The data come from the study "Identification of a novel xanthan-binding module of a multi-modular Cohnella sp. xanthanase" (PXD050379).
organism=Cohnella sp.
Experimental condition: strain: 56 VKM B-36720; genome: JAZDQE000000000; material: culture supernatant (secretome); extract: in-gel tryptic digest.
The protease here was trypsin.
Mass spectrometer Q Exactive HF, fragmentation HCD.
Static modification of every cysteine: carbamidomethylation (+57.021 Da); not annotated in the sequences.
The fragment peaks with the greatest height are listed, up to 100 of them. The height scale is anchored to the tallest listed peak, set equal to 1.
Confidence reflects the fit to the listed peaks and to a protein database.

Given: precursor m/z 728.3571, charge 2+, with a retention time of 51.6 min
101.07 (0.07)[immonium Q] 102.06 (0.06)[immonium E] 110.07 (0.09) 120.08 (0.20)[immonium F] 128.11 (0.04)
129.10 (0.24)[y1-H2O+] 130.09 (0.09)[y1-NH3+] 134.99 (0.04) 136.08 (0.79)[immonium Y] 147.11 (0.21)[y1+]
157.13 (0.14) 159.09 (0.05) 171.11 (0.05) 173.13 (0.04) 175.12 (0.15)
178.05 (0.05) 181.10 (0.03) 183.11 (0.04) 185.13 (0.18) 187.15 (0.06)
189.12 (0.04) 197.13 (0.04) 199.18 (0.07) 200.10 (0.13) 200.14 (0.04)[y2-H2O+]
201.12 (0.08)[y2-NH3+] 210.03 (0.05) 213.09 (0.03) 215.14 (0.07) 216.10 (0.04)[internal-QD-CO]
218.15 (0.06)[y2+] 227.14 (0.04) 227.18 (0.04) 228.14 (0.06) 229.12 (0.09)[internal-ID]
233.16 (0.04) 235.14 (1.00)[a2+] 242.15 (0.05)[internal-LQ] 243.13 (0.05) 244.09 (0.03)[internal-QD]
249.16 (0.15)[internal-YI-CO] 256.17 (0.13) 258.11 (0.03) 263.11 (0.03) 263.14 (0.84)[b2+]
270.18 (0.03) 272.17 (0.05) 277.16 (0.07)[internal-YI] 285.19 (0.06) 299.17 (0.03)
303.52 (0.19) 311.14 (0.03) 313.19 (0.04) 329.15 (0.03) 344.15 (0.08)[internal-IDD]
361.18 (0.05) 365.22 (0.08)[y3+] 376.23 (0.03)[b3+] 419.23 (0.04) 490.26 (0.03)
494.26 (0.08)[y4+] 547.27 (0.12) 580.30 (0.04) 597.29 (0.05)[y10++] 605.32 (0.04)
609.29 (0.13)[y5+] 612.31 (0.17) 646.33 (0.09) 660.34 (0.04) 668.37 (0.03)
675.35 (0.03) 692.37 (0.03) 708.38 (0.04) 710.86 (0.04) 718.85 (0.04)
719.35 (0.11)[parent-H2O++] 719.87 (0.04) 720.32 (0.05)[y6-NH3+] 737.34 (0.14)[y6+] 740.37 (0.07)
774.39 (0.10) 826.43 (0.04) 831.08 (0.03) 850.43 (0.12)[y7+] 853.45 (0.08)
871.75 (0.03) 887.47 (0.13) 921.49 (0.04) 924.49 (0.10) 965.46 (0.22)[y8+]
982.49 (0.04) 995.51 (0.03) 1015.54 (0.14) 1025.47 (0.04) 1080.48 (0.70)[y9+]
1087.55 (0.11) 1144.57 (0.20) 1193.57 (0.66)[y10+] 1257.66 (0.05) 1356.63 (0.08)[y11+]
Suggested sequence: VYIDDLQDEFAK [very high]
Formula: C66H98N14O23
Calculated monoisotopic mass: 1454.6929 Da
Share of listed intensity explained: 60%
Bond coverage: 11 of 11
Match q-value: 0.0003
Protein: Argininosuccinate synthase (argG, A0ABT6TX54)
Position in protein: 59-70
Observed mass: 1454.700 Da
Stretches of unproven order: none
Probably mixed in: AGAIEQLQVWGER [z=2] - y1+ 175.12, b3+ 200.10, b4+ 313.19, y3+ 361.18, y4+ 547.27, y5+ 646.33, y6+ 774.39, y7+ 887.47, y9+ 1144.57, y10+ 1257.66